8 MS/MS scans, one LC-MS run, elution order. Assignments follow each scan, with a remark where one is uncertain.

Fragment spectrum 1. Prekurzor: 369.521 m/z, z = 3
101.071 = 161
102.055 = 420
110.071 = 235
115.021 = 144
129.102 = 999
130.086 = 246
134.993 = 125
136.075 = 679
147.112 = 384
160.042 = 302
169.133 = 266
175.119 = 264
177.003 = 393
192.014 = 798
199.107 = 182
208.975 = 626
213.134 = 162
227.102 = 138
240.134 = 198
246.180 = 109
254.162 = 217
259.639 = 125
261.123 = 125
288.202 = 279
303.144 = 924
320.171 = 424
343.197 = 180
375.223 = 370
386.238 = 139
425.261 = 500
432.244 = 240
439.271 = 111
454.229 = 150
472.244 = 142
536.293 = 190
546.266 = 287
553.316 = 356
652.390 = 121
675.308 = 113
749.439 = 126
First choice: YRPEEAS[Formyl]VK
Assignment confidence: 0.90
Not ruled out: none
Backbone bonds with an ion: 6 of 8
From protein: Large ribosomal subunit protein eL8 (rpl7a, Q54ZD1)
Protein's organism: Dictyostelium discoideum
Observed mass: 1105.541 Da
Annotation:
  129.102 y1-H2O
  303.144 b2-NH3
  136.075 imm. Y
  320.171 b2
  102.055 imm. E
  147.112 y1
  546.266 b4
  130.086 y1-NH3
  432.244 y4
  343.197 y3-H2O
  472.244 y8(2+)
  675.308 b5
  246.180 y2

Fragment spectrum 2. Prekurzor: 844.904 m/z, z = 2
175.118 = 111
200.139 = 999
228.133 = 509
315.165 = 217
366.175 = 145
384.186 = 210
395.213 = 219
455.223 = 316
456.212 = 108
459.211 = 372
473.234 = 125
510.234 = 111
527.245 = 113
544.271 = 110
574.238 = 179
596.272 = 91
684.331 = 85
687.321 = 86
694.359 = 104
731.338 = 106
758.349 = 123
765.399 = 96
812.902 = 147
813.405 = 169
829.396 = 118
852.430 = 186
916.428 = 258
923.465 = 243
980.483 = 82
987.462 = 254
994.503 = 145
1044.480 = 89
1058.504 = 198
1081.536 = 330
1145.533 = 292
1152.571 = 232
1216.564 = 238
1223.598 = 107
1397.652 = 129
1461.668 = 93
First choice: [Carbamidomethyl]-GLSSAASAASAAIDHM[Oxidation]R
Assignment confidence: 0.70
Not ruled out: none
Observed mass: 1687.793 Da
Annotation:
  200.139 a2
  228.133 b2
  459.211 y3
  1081.536 y11-CH4SO
  455.223 b5-H2O
  1145.533 y11
  916.428 y8
  987.462 y9
  923.465 y9-CH4SO
  1216.564 y12
  1152.571 y12-CH4SO
  395.213 y3-CH4SO
  315.165 b3
  384.186 b4-H2O
  1058.504 y10
  852.430 y8-CH4SO
  574.238 y4
  813.405 precursor-CH4SO(2+) M+1
  812.902 precursor-CH4SO(2+)
  994.503 y10-CH4SO
  366.175 int. IDH
  473.234 b5
  829.396 y7
  175.118 y1
  544.271 b6
  731.338 y15(2+)
  694.359 y6-CH4SO
  765.399 y7-CH4SO
  1461.668 y15
  687.321 y5
  684.331 b15(2+)

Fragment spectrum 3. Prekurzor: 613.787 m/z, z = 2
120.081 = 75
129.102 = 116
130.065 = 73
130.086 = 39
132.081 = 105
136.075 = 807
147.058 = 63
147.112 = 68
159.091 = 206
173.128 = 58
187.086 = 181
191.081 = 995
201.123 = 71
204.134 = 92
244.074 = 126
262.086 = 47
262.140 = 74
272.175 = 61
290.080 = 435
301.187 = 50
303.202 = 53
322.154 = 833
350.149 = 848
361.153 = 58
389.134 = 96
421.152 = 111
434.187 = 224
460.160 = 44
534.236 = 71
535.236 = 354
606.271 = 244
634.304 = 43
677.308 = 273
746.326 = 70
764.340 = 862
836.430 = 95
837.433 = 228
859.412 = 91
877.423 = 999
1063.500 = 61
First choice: YWLSAATD[Carbamidomethyl]DK
Assignment confidence: 0.70
Not ruled out: none
Observed mass: 1225.559 Da
Annotation:
  877.423 y8
  764.340 y7
  350.149 b2
  322.154 a2
  136.075 imm. Y
  535.236 y4
  677.308 y6
  606.271 y5
  434.187 y3
  159.091 imm. W
  129.102 y1-H2O
  859.412 y8-H2O
  262.140 y2
  201.123 int. LS
  746.326 y7-H2O
  147.112 y1
  1063.500 y9
  173.128 int. LS-CO
  130.086 y1-NH3

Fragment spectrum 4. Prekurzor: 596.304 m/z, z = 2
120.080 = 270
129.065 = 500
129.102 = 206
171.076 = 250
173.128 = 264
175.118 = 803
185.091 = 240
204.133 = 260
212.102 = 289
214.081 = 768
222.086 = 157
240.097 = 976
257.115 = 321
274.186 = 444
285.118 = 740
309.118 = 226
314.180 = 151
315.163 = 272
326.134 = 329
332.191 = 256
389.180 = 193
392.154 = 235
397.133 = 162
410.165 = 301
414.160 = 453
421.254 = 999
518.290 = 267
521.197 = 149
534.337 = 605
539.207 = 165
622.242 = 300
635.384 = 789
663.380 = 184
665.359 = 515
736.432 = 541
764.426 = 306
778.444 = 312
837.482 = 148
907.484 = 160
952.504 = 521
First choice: [Formyl]-ANAEIFSVQGK
Assignment confidence: 0.90
Not ruled out: none
Backbone bonds with an ion: 7 of 10
From protein: Probable malate dehydrogenase 2, mitochondrial (mdhB, Q54D04)
Protein's organism: Dictyostelium discoideum
Observed mass: 1190.593 Da
Annotation:
  214.081 b2
  285.118 b3
  665.359 y6
  414.160 b4
  778.444 y7
  315.163 y3-NH3
  120.080 imm. F
  518.290 y5
  204.133 y2
  332.191 y3
  129.102 y1-H2O
  397.133 b4-NH3
  907.484 y8
  314.180 y3-H2O

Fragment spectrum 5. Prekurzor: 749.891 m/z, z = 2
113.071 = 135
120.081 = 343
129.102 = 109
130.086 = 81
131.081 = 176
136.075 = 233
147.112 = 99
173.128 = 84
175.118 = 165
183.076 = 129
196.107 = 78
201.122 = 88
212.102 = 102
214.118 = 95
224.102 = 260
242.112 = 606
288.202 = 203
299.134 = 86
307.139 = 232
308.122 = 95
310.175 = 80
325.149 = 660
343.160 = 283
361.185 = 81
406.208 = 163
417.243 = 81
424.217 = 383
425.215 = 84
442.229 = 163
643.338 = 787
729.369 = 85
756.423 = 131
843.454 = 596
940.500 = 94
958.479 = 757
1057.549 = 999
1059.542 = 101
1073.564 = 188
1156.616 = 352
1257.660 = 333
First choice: [Acetyl]-AQTVVDSLPEELR
Assignment confidence: 0.85
Not ruled out: none
Backbone bonds with an ion: 10 of 12
From protein: Protein disulfide-isomerase 1 (pdi1, Q86IA3)
Protein's organism: Dictyostelium discoideum
Observed mass: 1497.767 Da
Annotation:
  1057.549 y9
  643.338 y5
  958.479 y8
  325.149 b3-H2O
  242.112 b2
  843.454 y7
  424.217 b4-H2O
  1156.616 y10
  1257.660 y11
  343.160 b3
  224.102 b2-H2O
  288.202 y2
  175.118 y1
  442.229 b4
  756.423 y6
  214.118 a2
  201.122 int. TV
  173.128 int. TV-CO
  417.243 y3

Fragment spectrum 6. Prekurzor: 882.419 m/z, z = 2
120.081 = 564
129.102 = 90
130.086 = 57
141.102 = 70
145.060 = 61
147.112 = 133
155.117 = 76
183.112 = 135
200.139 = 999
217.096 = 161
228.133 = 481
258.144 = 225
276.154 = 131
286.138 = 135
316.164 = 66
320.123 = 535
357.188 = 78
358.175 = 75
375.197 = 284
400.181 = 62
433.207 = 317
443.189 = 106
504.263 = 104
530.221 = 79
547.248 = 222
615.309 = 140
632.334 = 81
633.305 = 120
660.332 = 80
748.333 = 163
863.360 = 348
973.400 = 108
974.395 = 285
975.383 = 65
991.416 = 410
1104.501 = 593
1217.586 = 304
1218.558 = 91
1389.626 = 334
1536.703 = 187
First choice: NLFD[Carbamidomethyl]LLQDDEEVEK
Assignment confidence: 0.90
Not ruled out: none
Backbone bonds with an ion: 11 of 13
From protein: Uncharacterized protein DDB_G0288133 (DDB_G0288133, Q54JD4)
Protein's organism: Dictyostelium discoideum
Observed mass: 1762.823 Da
Annotation:
  200.139 a2
  1104.501 y9
  120.081 imm. F
  320.123 int. FD[Carbamidomethyl]
  228.133 b2
  991.416 y8
  863.360 y7
  433.207 int. LFD[Carbamidomethyl]
  1217.586 y10
  974.395 y8-NH3
  375.197 b3
  258.144 y2-H2O
  547.248 b4
  1536.703 y12
  748.333 y6
  286.138 int. D[Carbamidomethyl]L
  147.112 y1
  276.154 y2
  633.305 y5
  973.400 y8-H2O
  504.263 y4
  129.102 y1-H2O
  632.334 a5
  660.332 b5
  530.221 b4-NH3
  357.188 b3-H2O
  358.175 b3-NH3
  130.086 y1-NH3

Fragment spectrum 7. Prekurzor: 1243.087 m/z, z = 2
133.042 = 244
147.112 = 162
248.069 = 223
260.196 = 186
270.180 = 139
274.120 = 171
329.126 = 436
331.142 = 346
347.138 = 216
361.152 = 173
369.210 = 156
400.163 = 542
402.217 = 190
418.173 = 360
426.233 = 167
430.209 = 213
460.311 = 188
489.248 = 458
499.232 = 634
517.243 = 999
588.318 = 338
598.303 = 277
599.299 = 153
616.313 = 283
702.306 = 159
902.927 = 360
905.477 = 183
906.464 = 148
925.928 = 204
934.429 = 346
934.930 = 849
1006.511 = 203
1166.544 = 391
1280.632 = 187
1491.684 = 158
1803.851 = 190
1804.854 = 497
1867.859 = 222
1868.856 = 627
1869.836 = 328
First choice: VSC[Carbamidomethyl]LGVPTDGM[Oxidation]ALC[Carbamidomethyl]TGSWDSLLK isolated at M+2
Assignment confidence: 0.90
Not ruled out: none
Backbone bonds with an ion: 9 of 22
From protein: Guanine nucleotide-binding protein subunit beta (gpbA, P36408)
Protein's organism: Dictyostelium discoideum
Observed mass: 2484.159 Da (M+2 peak)
Annotation:
  517.243 b5
  934.930 y17(2+) M+1
  499.232 b5-H2O
  1868.856 y17 M+1
  1804.854 y17-CH4SO M+1
  489.248 a5
  329.126 b3-H2O
  1166.544 y10
  418.173 int. SC[Carbamidomethyl]LG
  934.429 y17(2+)
  331.142 int. C[Carbamidomethyl]LG
  588.318 a6
  616.313 b6
  598.303 b6-H2O
  133.042 imm. C(cam)
  248.069 int. SC[Carbamidomethyl]
  1867.859 y17
  347.138 b3
  430.209 int. C[Carbamidomethyl]LGV
  925.928 y17-NH3(2+)
  1006.511 y9
  1803.851 y17-CH4SO
  460.311 y4
  260.196 y2
  905.477 y8
  361.152 int. SC[Carbamidomethyl]L
  274.120 int. C[Carbamidomethyl]L
  147.112 y1
  270.180 int. LGV

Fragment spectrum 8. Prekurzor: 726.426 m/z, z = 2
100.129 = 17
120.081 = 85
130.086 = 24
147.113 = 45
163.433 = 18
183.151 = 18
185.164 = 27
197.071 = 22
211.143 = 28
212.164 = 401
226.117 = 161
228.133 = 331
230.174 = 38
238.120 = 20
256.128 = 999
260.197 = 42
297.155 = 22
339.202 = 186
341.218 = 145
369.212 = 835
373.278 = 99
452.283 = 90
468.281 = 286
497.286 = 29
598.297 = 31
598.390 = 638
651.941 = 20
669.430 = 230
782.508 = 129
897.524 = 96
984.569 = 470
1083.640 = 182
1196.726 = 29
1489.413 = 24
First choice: [Formyl]-NILVSDIAPQLLK
Assignment confidence: 0.90
Not ruled out: none
Backbone bonds with an ion: 9 of 12
From protein: Vesicle-associated membrane protein 7B (vamp7B, Q86AQ7)
Protein's organism: Dictyostelium discoideum
Observed mass: 1450.837 Da
Annotation:
  256.128 b2
  369.212 b3
  598.390 y5
  984.569 y9
  228.133 a2
  468.281 b4
  669.430 y6
  339.202 int. PQL
  1083.640 y10
  226.117 int. PQ
  341.218 a3
  782.508 y7
  373.278 y3
  452.283 int. PQLL
  147.113 y1
  260.197 y2
  1196.726 y11
  130.086 y1-NH3
  297.155 int. APQ
  238.120 b2-H2O

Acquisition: Organisms in this study: Dictyostelium discoideum and Salmonella enterica subsp. enterica serovar Typhimurium str. 14028S. Sample details: fraction: gel slice 7. The enzyme used for digestion was trypsin. Instrument: Q Exactive; fragmentation: HCD.